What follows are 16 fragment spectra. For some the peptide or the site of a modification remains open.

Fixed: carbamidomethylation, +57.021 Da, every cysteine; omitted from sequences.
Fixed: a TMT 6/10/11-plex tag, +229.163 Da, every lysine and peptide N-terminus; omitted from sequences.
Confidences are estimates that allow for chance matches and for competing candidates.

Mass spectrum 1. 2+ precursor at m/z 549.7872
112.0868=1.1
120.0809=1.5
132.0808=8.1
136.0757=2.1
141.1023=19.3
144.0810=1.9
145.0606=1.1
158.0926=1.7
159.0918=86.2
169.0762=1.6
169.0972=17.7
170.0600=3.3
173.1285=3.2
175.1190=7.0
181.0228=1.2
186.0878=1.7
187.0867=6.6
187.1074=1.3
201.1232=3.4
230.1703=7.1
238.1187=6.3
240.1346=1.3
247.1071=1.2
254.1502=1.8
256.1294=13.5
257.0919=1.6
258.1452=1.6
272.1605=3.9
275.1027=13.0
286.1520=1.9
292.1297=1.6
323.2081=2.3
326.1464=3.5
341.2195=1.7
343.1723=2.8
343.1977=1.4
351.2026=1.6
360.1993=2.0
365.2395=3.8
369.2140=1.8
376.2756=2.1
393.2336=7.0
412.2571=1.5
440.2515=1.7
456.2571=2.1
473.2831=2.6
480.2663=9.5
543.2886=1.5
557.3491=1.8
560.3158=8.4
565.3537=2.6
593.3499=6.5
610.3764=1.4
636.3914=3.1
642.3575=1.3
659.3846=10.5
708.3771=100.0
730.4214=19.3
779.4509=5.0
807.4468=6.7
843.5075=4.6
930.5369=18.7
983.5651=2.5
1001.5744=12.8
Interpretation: unassigned

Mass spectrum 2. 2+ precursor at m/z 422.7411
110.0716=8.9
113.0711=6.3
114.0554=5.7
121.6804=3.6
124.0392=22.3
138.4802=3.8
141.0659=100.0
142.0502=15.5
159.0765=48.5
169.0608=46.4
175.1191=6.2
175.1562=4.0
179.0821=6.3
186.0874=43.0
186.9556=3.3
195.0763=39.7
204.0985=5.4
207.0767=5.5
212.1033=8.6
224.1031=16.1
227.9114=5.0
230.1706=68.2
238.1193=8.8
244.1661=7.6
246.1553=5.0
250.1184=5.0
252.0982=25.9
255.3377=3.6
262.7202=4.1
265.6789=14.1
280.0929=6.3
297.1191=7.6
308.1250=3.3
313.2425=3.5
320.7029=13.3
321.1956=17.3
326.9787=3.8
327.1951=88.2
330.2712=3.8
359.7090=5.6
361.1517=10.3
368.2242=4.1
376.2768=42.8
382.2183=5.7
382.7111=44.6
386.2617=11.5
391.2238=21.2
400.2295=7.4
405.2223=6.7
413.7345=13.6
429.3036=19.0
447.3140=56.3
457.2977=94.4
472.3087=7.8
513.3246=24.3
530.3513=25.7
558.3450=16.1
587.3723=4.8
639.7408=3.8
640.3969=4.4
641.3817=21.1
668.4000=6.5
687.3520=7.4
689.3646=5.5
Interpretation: no reliable match

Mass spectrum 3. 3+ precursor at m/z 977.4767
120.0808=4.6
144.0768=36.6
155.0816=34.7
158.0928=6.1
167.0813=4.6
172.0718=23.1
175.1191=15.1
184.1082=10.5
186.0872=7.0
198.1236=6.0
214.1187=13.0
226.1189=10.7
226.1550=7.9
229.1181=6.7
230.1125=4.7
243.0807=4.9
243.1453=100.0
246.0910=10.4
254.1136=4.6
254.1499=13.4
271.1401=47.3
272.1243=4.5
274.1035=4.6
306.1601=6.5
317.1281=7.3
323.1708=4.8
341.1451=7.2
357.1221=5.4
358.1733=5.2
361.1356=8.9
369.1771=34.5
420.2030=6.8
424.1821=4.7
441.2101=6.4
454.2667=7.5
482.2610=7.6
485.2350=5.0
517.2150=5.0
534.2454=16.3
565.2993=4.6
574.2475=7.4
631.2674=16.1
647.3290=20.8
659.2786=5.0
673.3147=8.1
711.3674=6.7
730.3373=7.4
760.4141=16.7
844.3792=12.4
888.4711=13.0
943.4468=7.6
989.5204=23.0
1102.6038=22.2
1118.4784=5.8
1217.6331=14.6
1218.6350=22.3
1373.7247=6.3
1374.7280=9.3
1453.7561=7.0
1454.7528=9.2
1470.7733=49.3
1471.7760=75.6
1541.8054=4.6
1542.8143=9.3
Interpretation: no peptide assigned

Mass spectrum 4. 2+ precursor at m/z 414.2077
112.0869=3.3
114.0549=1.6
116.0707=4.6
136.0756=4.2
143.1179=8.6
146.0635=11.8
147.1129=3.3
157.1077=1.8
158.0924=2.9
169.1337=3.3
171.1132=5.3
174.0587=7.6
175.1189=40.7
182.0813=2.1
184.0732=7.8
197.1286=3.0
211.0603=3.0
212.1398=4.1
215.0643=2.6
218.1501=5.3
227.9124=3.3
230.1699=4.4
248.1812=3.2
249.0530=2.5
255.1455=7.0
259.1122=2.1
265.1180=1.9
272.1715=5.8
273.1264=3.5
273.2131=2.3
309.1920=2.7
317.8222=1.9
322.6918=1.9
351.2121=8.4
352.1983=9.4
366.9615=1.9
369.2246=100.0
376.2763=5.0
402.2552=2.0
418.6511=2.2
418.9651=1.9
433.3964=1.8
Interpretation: unidentified

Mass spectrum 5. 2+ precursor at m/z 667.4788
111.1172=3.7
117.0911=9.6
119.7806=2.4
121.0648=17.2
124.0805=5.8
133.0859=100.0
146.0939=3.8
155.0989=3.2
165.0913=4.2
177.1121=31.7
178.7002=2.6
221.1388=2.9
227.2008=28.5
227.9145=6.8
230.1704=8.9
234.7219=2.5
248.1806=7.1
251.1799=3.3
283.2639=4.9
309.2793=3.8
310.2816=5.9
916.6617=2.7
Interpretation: unknown

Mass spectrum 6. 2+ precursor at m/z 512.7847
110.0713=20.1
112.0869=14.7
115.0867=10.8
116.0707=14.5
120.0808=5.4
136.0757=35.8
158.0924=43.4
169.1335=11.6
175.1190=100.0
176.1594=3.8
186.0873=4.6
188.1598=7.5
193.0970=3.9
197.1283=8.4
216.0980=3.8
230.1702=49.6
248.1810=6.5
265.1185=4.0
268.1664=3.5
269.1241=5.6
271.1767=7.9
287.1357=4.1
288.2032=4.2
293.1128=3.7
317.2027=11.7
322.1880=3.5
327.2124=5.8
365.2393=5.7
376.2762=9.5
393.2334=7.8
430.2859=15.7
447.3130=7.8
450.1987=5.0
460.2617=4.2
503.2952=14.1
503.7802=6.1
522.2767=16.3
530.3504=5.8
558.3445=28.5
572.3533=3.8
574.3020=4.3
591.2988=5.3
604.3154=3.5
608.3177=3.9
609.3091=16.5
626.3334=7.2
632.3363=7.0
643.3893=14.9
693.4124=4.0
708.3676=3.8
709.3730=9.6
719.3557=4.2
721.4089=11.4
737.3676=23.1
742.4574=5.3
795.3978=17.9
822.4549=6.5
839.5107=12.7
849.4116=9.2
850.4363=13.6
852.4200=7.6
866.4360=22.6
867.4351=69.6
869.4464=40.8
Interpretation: not identified

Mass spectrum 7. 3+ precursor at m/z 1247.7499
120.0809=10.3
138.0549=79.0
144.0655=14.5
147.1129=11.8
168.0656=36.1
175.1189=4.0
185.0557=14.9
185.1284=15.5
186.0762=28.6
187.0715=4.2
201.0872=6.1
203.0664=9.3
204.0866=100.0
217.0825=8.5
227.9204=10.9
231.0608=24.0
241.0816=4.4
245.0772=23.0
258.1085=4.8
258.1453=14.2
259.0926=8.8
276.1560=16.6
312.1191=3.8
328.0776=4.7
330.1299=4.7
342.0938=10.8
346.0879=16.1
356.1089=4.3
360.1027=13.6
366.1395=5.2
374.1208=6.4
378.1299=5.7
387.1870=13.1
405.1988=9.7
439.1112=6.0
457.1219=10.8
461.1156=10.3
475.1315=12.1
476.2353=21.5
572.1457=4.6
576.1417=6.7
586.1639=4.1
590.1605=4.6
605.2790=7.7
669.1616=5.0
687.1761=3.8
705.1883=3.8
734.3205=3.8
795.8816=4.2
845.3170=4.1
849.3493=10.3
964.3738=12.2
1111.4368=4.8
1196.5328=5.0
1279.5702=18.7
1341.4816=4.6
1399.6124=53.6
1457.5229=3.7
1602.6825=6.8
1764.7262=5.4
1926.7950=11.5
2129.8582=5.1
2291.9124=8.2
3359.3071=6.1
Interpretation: no reliable match

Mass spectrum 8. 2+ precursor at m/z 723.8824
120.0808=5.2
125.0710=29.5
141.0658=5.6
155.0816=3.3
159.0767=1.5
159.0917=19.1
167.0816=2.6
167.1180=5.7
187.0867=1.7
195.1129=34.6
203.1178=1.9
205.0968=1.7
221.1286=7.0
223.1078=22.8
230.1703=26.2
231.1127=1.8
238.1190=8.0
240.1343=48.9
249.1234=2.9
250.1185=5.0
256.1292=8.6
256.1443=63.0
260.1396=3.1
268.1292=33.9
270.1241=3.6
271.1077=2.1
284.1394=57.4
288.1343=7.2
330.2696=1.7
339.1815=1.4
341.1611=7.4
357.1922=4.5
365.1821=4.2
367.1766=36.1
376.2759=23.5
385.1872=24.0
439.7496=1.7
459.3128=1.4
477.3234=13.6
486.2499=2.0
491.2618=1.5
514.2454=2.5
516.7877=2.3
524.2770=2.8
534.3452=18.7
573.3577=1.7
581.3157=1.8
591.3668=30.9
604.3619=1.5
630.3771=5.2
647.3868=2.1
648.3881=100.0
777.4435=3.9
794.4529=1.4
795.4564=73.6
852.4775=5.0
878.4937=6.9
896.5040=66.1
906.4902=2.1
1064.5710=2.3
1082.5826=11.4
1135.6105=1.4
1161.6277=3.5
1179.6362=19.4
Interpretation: no reliable match

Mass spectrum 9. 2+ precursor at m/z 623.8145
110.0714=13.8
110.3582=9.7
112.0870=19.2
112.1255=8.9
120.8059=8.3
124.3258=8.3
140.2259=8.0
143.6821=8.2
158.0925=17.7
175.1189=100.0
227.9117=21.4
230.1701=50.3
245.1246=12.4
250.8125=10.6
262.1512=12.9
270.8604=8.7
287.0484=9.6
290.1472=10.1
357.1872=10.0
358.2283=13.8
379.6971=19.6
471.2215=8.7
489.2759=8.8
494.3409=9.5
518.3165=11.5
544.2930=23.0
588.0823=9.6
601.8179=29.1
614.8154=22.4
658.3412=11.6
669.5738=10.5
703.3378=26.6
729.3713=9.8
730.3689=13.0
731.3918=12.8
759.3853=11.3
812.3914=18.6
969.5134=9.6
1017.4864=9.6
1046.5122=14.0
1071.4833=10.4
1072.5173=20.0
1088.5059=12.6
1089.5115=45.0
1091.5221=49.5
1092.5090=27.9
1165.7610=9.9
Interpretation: AGADGGTPTDR (85%)
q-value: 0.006
Order not fixed by the main ion series: A1-G2, A3-D4, P8-T9
Fragment assignments:
110.0714=13.8 unknown
110.3582=9.7 unknown
112.0870=19.2 R-NH3 immonium
112.1255=8.9 unknown
120.8059=8.3 unknown
124.3258=8.3 unknown
140.2259=8.0 unknown
143.6821=8.2 unknown
158.0925=17.7 y1-NH3
175.1189=100.0 y1
227.9117=21.4 unknown
230.1701=50.3 cleaved tag
245.1246=12.4 unknown
250.8125=10.6 unknown
262.1512=12.9 unknown
270.8604=8.7 unknown
287.0484=9.6 unknown
290.1472=10.1 y2
357.1872=10.0 unknown
358.2283=13.8 b2
379.6971=19.6 unknown
471.2215=8.7 y4-NH3
489.2759=8.8 unknown
494.3409=9.5 unknown
518.3165=11.5 unknown
544.2930=23.0 b4
588.0823=9.6 unknown
601.8179=29.1 unknown
614.8154=22.4 prec-H2O(2+)
658.3412=11.6 b6
669.5738=10.5 unknown
703.3378=26.6 y7
729.3713=9.8 unknown
730.3689=13.0 unknown
731.3918=12.8 a7
759.3853=11.3 b7
812.3914=18.6 unknown
969.5134=9.6 unknown
1017.4864=9.6 unknown
1046.5122=14.0 unknown
1071.4833=10.4 unknown
1072.5173=20.0 b10
1088.5059=12.6 unknown
1089.5115=45.0 unknown
1091.5221=49.5 unknown
1092.5090=27.9 unknown
1165.7610=9.9 unknown

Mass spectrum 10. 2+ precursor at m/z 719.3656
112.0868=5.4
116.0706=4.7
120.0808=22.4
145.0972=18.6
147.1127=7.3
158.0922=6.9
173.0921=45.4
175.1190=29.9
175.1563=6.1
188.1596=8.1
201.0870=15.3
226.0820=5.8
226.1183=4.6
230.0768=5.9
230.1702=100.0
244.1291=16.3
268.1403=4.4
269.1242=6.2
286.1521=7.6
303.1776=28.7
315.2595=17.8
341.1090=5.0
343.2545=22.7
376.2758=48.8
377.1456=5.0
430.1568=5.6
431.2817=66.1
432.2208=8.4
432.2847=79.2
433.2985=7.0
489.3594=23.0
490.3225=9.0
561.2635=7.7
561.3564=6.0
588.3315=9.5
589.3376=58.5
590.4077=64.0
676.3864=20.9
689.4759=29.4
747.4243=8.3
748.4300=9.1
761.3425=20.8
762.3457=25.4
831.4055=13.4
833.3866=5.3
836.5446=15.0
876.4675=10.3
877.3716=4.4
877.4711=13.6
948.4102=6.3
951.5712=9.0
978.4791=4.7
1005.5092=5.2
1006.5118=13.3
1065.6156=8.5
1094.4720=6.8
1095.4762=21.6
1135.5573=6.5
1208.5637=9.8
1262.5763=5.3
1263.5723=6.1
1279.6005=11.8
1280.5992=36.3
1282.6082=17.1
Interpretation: not identified

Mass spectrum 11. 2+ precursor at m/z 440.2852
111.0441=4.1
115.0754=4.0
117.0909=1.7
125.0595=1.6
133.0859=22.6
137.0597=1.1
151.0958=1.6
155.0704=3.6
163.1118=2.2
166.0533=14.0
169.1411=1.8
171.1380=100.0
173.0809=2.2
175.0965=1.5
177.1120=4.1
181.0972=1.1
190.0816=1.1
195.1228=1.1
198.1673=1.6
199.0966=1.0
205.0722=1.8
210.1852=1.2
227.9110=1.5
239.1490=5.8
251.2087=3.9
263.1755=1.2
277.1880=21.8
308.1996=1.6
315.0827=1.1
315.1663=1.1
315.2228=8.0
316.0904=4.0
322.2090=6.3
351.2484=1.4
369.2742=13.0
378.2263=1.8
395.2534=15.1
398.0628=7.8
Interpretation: no peptide assigned

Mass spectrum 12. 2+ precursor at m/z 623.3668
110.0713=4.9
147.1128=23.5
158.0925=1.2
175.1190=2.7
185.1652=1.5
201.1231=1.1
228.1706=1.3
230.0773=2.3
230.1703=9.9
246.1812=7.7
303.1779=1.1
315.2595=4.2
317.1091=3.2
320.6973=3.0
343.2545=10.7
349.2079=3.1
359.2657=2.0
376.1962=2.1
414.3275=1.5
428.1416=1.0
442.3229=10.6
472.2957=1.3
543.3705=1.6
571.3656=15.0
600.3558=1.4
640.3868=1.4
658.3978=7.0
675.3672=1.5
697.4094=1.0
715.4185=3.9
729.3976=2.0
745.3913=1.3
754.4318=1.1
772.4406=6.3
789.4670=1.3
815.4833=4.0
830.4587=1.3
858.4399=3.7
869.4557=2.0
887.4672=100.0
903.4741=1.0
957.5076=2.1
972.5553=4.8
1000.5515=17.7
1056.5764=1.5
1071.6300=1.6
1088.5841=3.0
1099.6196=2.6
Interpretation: no reliable match

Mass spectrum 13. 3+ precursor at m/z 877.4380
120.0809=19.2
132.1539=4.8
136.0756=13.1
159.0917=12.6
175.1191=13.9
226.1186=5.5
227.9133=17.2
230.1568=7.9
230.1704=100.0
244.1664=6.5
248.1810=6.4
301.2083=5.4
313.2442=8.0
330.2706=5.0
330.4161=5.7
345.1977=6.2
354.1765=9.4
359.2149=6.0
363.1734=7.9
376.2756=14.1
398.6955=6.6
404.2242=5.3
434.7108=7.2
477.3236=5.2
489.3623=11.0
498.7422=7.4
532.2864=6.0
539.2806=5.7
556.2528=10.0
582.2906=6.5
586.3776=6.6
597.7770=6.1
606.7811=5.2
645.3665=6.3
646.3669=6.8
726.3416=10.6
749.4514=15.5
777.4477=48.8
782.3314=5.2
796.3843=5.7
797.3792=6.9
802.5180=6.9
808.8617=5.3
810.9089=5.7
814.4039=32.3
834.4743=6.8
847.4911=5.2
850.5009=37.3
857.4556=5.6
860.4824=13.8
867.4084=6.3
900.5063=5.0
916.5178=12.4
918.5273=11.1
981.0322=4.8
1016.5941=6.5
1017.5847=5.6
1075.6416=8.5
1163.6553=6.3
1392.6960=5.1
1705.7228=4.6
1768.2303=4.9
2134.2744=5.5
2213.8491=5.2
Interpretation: DGHADAAQDTEQFVATVLQAASR (90%)
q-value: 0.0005
Order not fixed by the main ion series: G2-H3, A4-D5, Q8-V14, A15-V17, A20-S22
Fragment assignments:
120.0809=19.2 F immonium
132.1539=4.8 unknown
136.0756=13.1 unknown
159.0917=12.6 unknown
175.1191=13.9 y1
226.1186=5.5 unknown
227.9133=17.2 unknown
230.1568=7.9 unknown
230.1704=100.0 cleaved tag
244.1664=6.5 unknown
248.1810=6.4 unknown
301.2083=5.4 unknown
313.2442=8.0 unknown
330.2706=5.0 unknown
330.4161=5.7 unknown
345.1977=6.2 b1
354.1765=9.4 unknown
359.2149=6.0 unknown
363.1734=7.9 b5(2+)
376.2756=14.1 unknown
398.6955=6.6 b6(2+)
404.2242=5.3 y4
434.7108=7.2 unknown
477.3236=5.2 unknown
489.3623=11.0 unknown
498.7422=7.4 unknown
532.2864=6.0 y5
539.2806=5.7 b3
556.2528=10.0 unknown
582.2906=6.5 unknown
586.3776=6.6 unknown
597.7770=6.1 unknown
606.7811=5.2 unknown
645.3665=6.3 y6
646.3669=6.8 unknown
726.3416=10.6 unknown
749.4514=15.5 unknown
777.4477=48.8 unknown
782.3314=5.2 unknown
796.3843=5.7 b6
797.3792=6.9 unknown
802.5180=6.9 unknown
808.8617=5.3 unknown
810.9089=5.7 unknown
814.4039=32.3 unknown
834.4743=6.8 unknown
847.4911=5.2 unknown
850.5009=37.3 unknown
857.4556=5.6 unknown
860.4824=13.8 unknown
867.4084=6.3 b7
900.5063=5.0 unknown
916.5178=12.4 y9
918.5273=11.1 unknown
981.0322=4.8 unknown
1016.5941=6.5 unknown
1017.5847=5.6 unknown
1075.6416=8.5 unknown
1163.6553=6.3 unknown
1392.6960=5.1 unknown
1705.7228=4.6 unknown
1768.2303=4.9 unknown
2134.2744=5.5 unknown
2213.8491=5.2 unknown

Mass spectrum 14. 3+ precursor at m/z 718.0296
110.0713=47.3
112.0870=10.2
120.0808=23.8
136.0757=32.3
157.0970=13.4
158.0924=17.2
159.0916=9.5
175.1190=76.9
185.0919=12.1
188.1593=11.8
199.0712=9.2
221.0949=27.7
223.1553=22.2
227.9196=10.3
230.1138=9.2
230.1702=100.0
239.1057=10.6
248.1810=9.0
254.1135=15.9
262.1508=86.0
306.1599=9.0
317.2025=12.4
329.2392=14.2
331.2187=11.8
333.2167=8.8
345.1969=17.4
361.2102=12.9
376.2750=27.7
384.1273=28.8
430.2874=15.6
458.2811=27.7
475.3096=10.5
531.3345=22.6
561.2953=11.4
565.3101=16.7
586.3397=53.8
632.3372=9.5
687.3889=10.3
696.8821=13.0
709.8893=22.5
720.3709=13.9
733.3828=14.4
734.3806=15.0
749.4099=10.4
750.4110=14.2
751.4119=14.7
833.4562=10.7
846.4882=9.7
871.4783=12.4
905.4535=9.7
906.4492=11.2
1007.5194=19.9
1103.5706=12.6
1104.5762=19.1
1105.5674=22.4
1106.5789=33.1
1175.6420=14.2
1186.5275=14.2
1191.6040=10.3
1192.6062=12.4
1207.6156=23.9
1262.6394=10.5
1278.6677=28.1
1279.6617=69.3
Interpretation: DIQM(+15.99)TQTPSSLSASLGDR (90%)
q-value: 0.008
Order not fixed by the main ion series: M4-D17
Fragment assignments:
110.0713=47.3 unknown
112.0870=10.2 R-NH3 immonium
120.0808=23.8 unknown
136.0757=32.3 unknown
157.0970=13.4 unknown
158.0924=17.2 y1-NH3
159.0916=9.5 unknown
175.1190=76.9 y1
185.0919=12.1 unknown
188.1593=11.8 unknown
199.0712=9.2 unknown
221.0949=27.7 unknown
223.1553=22.2 unknown
227.9196=10.3 unknown
230.1138=9.2 unknown
230.1702=100.0 cleaved tag
239.1057=10.6 unknown
248.1810=9.0 unknown
254.1135=15.9 unknown
262.1508=86.0 unknown
306.1599=9.0 unknown
317.2025=12.4 a1
329.2392=14.2 unknown
331.2187=11.8 unknown
333.2167=8.8 unknown
345.1969=17.4 b1
361.2102=12.9 unknown
376.2750=27.7 unknown
384.1273=28.8 unknown
430.2874=15.6 a2
458.2811=27.7 b2
475.3096=10.5 unknown
531.3345=22.6 unknown
561.2953=11.4 unknown
565.3101=16.7 unknown
586.3397=53.8 b3
632.3372=9.5 unknown
687.3889=10.3 unknown
696.8821=13.0 unknown
709.8893=22.5 unknown
720.3709=13.9 unknown
733.3828=14.4 unknown
734.3806=15.0 unknown
749.4099=10.4 unknown
750.4110=14.2 unknown
751.4119=14.7 unknown
833.4562=10.7 unknown
846.4882=9.7 unknown
871.4783=12.4 unknown
905.4535=9.7 unknown
906.4492=11.2 unknown
1007.5194=19.9 unknown
1103.5706=12.6 unknown
1104.5762=19.1 unknown
1105.5674=22.4 unknown
1106.5789=33.1 unknown
1175.6420=14.2 unknown
1186.5275=14.2 unknown
1191.6040=10.3 unknown
1192.6062=12.4 unknown
1207.6156=23.9 unknown
1262.6394=10.5 unknown
1278.6677=28.1 unknown
1279.6617=69.3 unknown

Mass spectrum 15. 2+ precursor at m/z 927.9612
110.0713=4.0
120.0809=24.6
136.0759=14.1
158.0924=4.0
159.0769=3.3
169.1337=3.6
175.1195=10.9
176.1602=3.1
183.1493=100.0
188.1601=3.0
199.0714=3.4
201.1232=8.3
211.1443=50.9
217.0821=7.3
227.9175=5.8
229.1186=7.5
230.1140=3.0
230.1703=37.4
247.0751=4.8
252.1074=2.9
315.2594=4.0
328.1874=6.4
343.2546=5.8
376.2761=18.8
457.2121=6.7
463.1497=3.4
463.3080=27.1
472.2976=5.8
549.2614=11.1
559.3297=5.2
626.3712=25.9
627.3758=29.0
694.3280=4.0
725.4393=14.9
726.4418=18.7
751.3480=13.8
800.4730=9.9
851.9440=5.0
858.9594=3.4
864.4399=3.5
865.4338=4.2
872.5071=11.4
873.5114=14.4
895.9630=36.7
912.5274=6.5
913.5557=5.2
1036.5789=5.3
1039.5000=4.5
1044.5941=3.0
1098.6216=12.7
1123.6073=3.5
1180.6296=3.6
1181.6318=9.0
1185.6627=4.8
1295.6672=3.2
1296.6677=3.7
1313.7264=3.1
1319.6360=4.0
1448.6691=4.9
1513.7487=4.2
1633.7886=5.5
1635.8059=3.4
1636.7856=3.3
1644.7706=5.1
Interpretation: IESIQLMM(+15.99)DSETGR (80%); or IESIQLM(+15.99)MDSETGR (5%)
The site of the modification is ambiguous.
Fragment assignments (first sequence):
110.0713=4.0 unknown
120.0809=24.6 unknown
136.0759=14.1 unknown
158.0924=4.0 y1-NH3
159.0769=3.3 unknown
169.1337=3.6 unknown
175.1195=10.9 y1
176.1602=3.1 unknown
183.1493=100.0 unknown
188.1601=3.0 unknown
199.0714=3.4 unknown
201.1232=8.3 unknown
211.1443=50.9 unknown
217.0821=7.3 unknown
227.9175=5.8 unknown
229.1186=7.5 unknown
230.1140=3.0 unknown
230.1703=37.4 cleaved tag
247.0751=4.8 unknown
252.1074=2.9 unknown
315.2594=4.0 a1
328.1874=6.4 unknown
343.2546=5.8 b1
376.2761=18.8 unknown
457.2121=6.7 unknown
463.1497=3.4 unknown
463.3080=27.1 unknown
472.2976=5.8 b2
549.2614=11.1 y5
559.3297=5.2 b3
626.3712=25.9 unknown
627.3758=29.0 unknown
694.3280=4.0 unknown
725.4393=14.9 unknown
726.4418=18.7 unknown
751.3480=13.8 unknown
800.4730=9.9 b5
851.9440=5.0 unknown
858.9594=3.4 unknown
864.4399=3.5 unknown
865.4338=4.2 unknown
872.5071=11.4 unknown
873.5114=14.4 unknown
895.9630=36.7 prec-CH4SO(2+)
912.5274=6.5 unknown
913.5557=5.2 b6
1036.5789=5.3 unknown
1039.5000=4.5 unknown
1044.5941=3.0 b7
1098.6216=12.7 unknown
1123.6073=3.5 unknown
1180.6296=3.6 unknown
1181.6318=9.0 unknown
1185.6627=4.8 unknown
1295.6672=3.2 unknown
1296.6677=3.7 unknown
1313.7264=3.1 unknown
1319.6360=4.0 y12-CH4SO
1448.6691=4.9 y13-CH4SO
1513.7487=4.2 unknown
1633.7886=5.5 unknown
1635.8059=3.4 unknown
1636.7856=3.3 unknown
1644.7706=5.1 unknown

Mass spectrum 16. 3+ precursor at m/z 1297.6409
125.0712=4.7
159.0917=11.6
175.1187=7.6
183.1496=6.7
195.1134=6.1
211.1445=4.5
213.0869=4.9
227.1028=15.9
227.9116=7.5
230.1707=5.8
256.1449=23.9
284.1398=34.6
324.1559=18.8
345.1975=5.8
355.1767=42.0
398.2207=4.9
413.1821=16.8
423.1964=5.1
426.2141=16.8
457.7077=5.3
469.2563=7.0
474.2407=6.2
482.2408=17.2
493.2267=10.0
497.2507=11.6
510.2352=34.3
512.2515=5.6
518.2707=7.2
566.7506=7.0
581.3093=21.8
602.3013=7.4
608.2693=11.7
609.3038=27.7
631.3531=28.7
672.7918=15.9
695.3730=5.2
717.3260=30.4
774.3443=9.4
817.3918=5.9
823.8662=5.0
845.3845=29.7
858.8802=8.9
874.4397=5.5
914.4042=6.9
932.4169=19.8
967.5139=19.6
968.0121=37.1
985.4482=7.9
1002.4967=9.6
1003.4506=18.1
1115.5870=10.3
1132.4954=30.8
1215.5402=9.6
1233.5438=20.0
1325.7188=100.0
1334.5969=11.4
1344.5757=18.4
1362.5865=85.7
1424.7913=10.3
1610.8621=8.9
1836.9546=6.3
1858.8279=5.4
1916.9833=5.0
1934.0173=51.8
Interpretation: DEQDGASAETEPWAAAVPPEWVPIIQQDIQSQR (99%)
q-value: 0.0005
Order not fixed by the main ion series: P12-A16, P19-E20, P23-I24, Q27-D28, Q30-Q32
Fragment assignments:
125.0712=4.7 unknown
159.0917=11.6 W immonium
175.1187=7.6 y1
183.1496=6.7 int PI-CO
195.1134=6.1 int PP
211.1445=4.5 int PI
213.0869=4.9 unknown
227.1028=15.9 int EP
227.9116=7.5 unknown
230.1707=5.8 cleaved tag
256.1449=23.9 int PW-CO
284.1398=34.6 int PW
324.1559=18.8 int PPE
345.1975=5.8 b1
355.1767=42.0 int PWA
398.2207=4.9 unknown
413.1821=16.8 int EPW
423.1964=5.1 unknown
426.2141=16.8 int PWAA
457.7077=5.3 unknown
469.2563=7.0 unknown
474.2407=6.2 b2
482.2408=17.2 unknown
493.2267=10.0 unknown
497.2507=11.6 int PWAAA
510.2352=34.3 int PPEW
512.2515=5.6 int PEWV
518.2707=7.2 y4
566.7506=7.0 unknown
581.3093=21.8 unknown
602.3013=7.4 b3
608.2693=11.7 unknown
609.3038=27.7 int PPEWV
631.3531=28.7 y5
672.7918=15.9 unknown
695.3730=5.2 int PIIQQD
717.3260=30.4 b4
774.3443=9.4 b5
817.3918=5.9 a6
823.8662=5.0 unknown
845.3845=29.7 b6
858.8802=8.9 unknown
874.4397=5.5 y7
914.4042=6.9 b7-H2O
932.4169=19.8 b7
967.5139=19.6 y16(2+)
968.0121=37.1 y16(2+) M+1
985.4482=7.9 b8-H2O
1002.4967=9.6 y8
1003.4506=18.1 b8
1115.5870=10.3 y9
1132.4954=30.8 b9
1215.5402=9.6 b10-H2O
1233.5438=20.0 b10
1325.7188=100.0 y11
1334.5969=11.4 a11
1344.5757=18.4 b11-H2O
1362.5865=85.7 b11
1424.7913=10.3 y12
1610.8621=8.9 y13
1836.9546=6.3 y15
1858.8279=5.4 b16
1916.9833=5.0 y16-NH3
1934.0173=51.8 y16

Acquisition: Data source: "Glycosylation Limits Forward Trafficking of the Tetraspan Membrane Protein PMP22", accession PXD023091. Species: Homo sapiens. The study asks how N-glycosylation and ER quality control factors limit plasma membrane trafficking of PMP22 and its Charcot-Marie-Tooth disease variants. Myc-tagged wild type, glycosylation-deficient N41Q and unstable L16P PMP22 were expressed in HEK293 cells and co-immunoprecipitated with anti-myc beads; interacting proteins were quantified by TMT 6-plex against mock (untagged) controls. Digestion protease: trypsin. Which fragmentation method? HCD.